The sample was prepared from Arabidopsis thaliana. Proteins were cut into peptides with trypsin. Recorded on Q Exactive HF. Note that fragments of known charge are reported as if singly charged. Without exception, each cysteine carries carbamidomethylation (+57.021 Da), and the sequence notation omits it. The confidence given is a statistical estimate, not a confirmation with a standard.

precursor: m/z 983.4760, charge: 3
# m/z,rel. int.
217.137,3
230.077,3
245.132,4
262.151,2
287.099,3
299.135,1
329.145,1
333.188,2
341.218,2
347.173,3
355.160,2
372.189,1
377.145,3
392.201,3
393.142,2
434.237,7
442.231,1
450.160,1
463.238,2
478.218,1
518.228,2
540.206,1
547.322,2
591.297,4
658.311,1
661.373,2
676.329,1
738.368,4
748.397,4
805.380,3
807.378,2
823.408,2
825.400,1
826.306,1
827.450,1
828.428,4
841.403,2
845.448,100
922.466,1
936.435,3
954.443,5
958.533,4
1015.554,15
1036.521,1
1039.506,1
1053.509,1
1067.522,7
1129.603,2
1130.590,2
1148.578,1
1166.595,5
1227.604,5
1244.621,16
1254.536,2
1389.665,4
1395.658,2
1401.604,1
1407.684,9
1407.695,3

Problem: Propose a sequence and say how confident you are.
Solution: LMFAQFSELVNDFYNNGLPSNLTASR
Confidence: confident

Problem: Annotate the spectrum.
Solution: 262.151 -> y2 | 333.188 -> y3 | 434.237 -> y4 | 547.322 -> y5 | 748.397 -> y7 | 845.448 -> y8 | 958.533 -> y9 | 1015.554 -> y10 | 1129.603 -> y11 | 245.132 -> b2 | 392.201 -> b3 | 463.238 -> b4 | 591.297 -> b5 | 738.368 -> b6 | 825.400 -> b7 | 954.443 -> b8 | 1067.522 -> b9 | 1166.595 -> b10 | 1395.658 -> b12 | 828.428 -> y8-NH3 | 1053.509 -> y19-H2O++ | 936.435 -> b8-H2O | 1148.578 -> b10-H2O | 217.137 -> a2 | 230.077 -> int. ND | 299.135 -> int. PSN | 329.145 -> int. VND | 347.173 -> int. FAQ | 377.145 -> int. NDF | 442.231 -> int. LVND | 540.206 -> int. NDFY

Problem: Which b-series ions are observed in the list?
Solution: b2, b3, b4, b5, b6, b7, b8, b9, b10 and b12.

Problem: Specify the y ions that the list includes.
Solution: y2, y3, y4, y5, y7, y8, y9, y10 and y11.

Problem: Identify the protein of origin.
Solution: Phenylalanine ammonia-lyase 1 (PAL1, P35510), residues 431 to 456 (other genes whose proteins hold it: 1).